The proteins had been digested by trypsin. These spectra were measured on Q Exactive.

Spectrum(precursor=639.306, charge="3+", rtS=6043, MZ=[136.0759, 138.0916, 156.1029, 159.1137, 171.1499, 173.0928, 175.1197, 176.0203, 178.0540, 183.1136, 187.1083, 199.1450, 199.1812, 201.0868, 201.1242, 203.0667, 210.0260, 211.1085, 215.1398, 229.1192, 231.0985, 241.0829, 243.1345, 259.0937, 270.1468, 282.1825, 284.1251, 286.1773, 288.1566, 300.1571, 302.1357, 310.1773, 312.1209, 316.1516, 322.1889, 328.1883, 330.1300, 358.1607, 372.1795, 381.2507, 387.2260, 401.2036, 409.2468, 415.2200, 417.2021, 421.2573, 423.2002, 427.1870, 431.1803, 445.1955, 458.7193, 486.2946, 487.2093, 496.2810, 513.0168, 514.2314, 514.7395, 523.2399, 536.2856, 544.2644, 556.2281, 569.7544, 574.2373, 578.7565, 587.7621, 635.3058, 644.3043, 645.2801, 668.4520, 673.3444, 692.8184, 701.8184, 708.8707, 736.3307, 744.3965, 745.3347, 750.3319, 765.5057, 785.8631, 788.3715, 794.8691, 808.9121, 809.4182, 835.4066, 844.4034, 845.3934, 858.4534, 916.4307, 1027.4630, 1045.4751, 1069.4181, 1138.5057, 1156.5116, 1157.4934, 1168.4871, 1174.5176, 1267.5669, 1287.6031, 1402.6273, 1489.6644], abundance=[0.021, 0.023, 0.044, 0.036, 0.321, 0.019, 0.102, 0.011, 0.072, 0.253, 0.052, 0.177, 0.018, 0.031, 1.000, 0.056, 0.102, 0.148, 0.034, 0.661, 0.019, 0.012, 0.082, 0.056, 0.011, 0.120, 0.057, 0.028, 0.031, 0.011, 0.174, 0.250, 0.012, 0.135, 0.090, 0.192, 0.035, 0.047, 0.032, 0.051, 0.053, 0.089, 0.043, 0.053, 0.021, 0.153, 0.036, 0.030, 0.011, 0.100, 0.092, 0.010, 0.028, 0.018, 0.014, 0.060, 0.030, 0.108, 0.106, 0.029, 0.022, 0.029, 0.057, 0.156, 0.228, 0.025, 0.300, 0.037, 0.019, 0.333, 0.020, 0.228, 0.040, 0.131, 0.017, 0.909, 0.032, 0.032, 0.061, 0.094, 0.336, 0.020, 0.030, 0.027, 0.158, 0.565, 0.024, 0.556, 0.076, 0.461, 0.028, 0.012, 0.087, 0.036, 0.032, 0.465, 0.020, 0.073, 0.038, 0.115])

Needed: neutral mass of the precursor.
The neutral mass is 1914.896 Da, from (m/z − 1.00728) × 3.

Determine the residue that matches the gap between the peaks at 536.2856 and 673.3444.
Gap: 137.0588 | Match: histidine (H) | Residue mass: 137.0589

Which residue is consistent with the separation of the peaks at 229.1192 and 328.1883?
A gap of 99.0691 fits valine (V), residue mass 99.0684.

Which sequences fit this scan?
EVVVSDIEEAGDHDVFR [high]

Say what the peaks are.
mz,ion
201.1242,a2
745.3347,y13 2+
229.1192,b2
845.3934,y7
916.4307,y8
1174.5176,y10
1045.4751,y9
794.8691,y14 2+
673.3444,y5
171.1499,internal-VV-CO
644.3043,y11 2+
310.1773,b3-H2O
587.7621,y10 2+
701.8184,y12 2+
328.1883,b3
199.1450,internal-VV
302.1357,internal-VSD
844.4034,y15 2+
578.7565,y10-H2O 2+
421.2573,y3
211.1085,b2-H2O
316.1516,internal-SDI
736.3307,y13-H2O 2+
1489.6644,y13
523.2399,y9 2+
536.2856,y4
175.1197,y1
445.1955,internal-SDIE
788.3715,y6
458.7193,y8 2+
322.1889,y2
401.2036,internal-VVSD
1156.5116,y10-H2O
243.1345,internal-IE
1027.4630,y9-H2O
1287.6031,y11
785.8631,y14-H2O 2+
514.2314,y9-H2O 2+
284.1251,internal-VSD-H2O
259.0937,internal-EE
203.0667,internal-SD
415.2200,internal-VSDI
187.1083,internal-VS
358.1607,internal-DIE
409.2468,b4-H2O
1402.6273,y12
1157.4934,y10-NH3
423.2002,y7 2+
159.1137,internal-VS-CO
330.1300,internal-EEA
215.1398,internal-IE-CO
372.1795,internal-IEE
201.0868,internal-EA
286.1773,internal-VVS
487.2093,internal-DIEE
635.3058,y11-H2O 2+
692.8184,y12-H2O 2+
231.0985,internal-EE-CO
173.0928,internal-EA-CO
496.2810,b5-H2O
312.1209,internal-EEA-H2O
241.0829,internal-EE-H2O

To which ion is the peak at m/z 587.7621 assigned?
What appears at m/z 587.7621 is y10 2+, namely the last 10 residues (EEAGDHDVFR), charge 2+.

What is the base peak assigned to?
It is a2 at m/z 201.1242: the first 2 residues (EV), charge 1+, minus CO.

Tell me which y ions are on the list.
y1, y2, y3, y4, y5, y6, y7, y8, y9, y10, y11, y12, y13, y14 and y15.

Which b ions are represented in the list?
b2 and b3.